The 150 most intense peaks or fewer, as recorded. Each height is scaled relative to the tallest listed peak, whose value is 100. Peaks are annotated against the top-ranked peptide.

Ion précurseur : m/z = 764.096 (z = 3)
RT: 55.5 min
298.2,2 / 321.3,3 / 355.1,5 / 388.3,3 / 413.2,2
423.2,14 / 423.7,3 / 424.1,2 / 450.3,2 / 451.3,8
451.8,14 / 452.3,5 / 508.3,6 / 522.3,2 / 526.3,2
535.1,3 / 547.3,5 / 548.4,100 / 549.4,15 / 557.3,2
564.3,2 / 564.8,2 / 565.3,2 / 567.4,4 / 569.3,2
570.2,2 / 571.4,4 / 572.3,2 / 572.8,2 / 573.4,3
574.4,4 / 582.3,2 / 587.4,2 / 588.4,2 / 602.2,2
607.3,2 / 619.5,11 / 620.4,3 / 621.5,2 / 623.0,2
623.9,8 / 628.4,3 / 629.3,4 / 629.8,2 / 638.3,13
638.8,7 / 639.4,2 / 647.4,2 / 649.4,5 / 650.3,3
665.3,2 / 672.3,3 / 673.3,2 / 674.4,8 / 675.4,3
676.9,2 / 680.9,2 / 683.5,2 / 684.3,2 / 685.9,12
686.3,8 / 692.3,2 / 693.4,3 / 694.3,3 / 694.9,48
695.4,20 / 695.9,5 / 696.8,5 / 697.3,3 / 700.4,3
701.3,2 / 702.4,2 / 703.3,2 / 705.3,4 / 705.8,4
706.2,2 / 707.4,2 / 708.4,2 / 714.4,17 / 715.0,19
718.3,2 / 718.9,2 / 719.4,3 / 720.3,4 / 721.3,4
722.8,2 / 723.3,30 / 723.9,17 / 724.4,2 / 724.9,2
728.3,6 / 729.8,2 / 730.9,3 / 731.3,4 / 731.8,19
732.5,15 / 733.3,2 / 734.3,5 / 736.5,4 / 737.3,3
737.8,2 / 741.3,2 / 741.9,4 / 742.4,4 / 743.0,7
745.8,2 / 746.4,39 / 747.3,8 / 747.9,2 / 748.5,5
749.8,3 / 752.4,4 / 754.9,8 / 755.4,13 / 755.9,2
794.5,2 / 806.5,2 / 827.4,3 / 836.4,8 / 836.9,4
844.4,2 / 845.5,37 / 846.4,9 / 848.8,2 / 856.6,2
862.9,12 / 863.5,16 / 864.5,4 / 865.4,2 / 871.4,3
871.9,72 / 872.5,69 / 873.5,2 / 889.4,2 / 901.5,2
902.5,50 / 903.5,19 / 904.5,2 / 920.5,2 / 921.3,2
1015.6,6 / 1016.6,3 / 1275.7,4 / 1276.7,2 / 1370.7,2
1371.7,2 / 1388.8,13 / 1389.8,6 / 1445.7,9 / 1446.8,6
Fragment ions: y5^2 or b5-H2O^2 (423.2), y1 (451.3), y6^2 (451.8), y2 (548.4), y2 13C (549.4), y3 (619.5), y3 13C (620.4), b9^2 (638.3), b10-H2O^2 (685.9), b10^2 (694.9), y11^2 or b11-H2O^2 (714.4), b11^2 (723.3), y5 (845.5), b14-H2O^2 (862.9), b5 (863.5), b5 13C (864.5), b14^2 (871.9), y6 (902.5), y6 13C (903.5), y7 (1015.6), y7 13C (1016.6), b9 (1275.7), b9 13C (1276.7), b10 (1388.8), b10 13C (1389.8), b11 (1445.7), b11 13C (1446.8)
Candidate sequences:
* TK[TMTpro]AEEPSDLIGPEAPK[TMTpro] (0.99)
Calculated monoisotopic mass: 2289.2713 Da
Matched intensity: 49%
Cleavages seen: 7 of 15
Protein: NF-kappa-B-activating protein (NKAP, Q8N5F7)
Observed mass: 2289.266 Da

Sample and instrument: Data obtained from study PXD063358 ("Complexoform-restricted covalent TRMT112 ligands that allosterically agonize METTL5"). The material is from Homo sapiens. Conditions of this sample: strain: Ramos; material: cells; extract: streptavidin enrichment of probe-labelled proteins (protein-directed ABPP); method: TMT multiplex, MS3, Orbitrap; multiplexed conditions: DMSO or competitors FWG-1A, FWG-1B, FWG-2A, FWG-2B (50 µM, 3 h) followed by alkyne probes FWG-3A, FWG-3B, FWG-4A, FWG-4B (10 µM, 1 h); fraction: 04. The peptides come from proteins digested with trypsin. Fragmentation method: CID. Expect fragment mass errors of up to 0.5 m/z.